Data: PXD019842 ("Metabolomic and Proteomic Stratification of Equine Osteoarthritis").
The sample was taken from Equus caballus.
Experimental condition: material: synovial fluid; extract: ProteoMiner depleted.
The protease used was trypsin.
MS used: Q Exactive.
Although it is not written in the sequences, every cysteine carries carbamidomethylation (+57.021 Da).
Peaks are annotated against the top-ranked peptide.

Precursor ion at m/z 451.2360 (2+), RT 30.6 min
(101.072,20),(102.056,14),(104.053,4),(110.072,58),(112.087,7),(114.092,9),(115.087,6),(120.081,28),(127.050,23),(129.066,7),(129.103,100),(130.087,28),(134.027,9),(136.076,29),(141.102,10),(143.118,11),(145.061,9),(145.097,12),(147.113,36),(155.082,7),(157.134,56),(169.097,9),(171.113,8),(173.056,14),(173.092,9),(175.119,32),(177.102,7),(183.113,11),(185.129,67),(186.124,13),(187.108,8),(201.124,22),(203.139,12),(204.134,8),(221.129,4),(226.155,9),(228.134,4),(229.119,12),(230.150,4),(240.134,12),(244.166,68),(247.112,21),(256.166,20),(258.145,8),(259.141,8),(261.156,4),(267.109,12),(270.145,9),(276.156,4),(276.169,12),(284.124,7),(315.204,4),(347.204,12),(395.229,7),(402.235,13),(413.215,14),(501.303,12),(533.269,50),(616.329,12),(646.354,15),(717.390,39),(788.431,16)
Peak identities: 147.113 (y1); 244.166 (y2); 315.204 (y3); 402.235 (y4); 501.303 (y5); 616.329 (y6); 173.056 (b2); 129.103 (y1-18); 130.087 (y1-17); 226.155 (y2-18); 145.061 (a2); 258.145 (a3)
Rank 1: GDLDVSAPK
Probability: 0.99
Modifications: none
Molecular formula: C38H64N10O15
Calculated mass: 900.4553 Da
Precursor error: +2.4 ppm
Explained intensity: 28%
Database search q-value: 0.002
Protein: AHNAK nucleoprotein (AHNAK, A0A3Q2HJF2)
Location: 1083-1091
Protein's organism: Equus caballus